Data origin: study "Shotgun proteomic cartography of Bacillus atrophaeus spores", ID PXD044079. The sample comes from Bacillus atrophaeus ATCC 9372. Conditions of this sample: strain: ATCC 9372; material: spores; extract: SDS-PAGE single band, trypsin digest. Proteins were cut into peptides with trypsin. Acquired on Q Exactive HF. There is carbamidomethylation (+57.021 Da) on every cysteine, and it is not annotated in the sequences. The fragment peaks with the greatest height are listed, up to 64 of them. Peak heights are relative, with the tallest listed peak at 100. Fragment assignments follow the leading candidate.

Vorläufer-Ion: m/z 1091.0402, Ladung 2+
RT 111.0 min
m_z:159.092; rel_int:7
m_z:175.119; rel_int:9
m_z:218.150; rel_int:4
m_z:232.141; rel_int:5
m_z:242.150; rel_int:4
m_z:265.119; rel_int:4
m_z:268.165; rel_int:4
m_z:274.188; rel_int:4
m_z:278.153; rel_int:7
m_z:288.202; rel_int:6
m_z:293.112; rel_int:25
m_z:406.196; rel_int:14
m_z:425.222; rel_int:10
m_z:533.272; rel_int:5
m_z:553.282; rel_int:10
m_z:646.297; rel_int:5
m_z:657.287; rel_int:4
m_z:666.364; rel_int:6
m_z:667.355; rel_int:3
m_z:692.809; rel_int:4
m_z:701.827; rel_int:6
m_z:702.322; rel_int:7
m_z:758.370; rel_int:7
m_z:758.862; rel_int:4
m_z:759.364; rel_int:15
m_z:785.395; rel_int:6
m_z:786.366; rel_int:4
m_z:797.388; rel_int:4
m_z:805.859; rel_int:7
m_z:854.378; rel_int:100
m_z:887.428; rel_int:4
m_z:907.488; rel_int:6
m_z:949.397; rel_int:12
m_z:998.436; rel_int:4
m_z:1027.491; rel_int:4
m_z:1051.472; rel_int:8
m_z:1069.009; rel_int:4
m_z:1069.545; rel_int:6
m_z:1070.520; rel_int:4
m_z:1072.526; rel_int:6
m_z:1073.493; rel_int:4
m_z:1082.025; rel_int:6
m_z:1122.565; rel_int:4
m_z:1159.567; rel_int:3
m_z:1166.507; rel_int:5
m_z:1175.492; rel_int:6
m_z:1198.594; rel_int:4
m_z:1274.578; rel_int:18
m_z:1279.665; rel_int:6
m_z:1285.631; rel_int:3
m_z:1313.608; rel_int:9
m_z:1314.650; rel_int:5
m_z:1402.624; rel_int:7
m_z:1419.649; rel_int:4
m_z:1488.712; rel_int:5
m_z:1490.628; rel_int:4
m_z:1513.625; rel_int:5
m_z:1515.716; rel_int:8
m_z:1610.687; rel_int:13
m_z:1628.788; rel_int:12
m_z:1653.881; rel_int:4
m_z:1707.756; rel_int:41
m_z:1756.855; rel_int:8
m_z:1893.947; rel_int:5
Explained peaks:
278.153,y2
425.222,y3
553.282,y4
666.364,y5
785.395,b7
1072.526,b9
1159.567,b10
1274.578,b11
1402.624,b12
701.827,b12^2+
1515.716,b13
758.370,b13^2+
1628.788,b14
1756.855,b15
692.809,b12-18^2+
1082.025,precursor-18^2+
159.092,imm(W)
702.322,b12^2+ iso1
Best hit: TNGQRVETWSDQILQFMK, probability 99%
Calculated monoisotopic mass: 2180.0684 Da; Matched intensity: 25%; Bonds covered: 9 of 17; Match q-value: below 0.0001; From protein: NfrA (BATR1942_16965, A0ABM5M2L0); Location: 213-230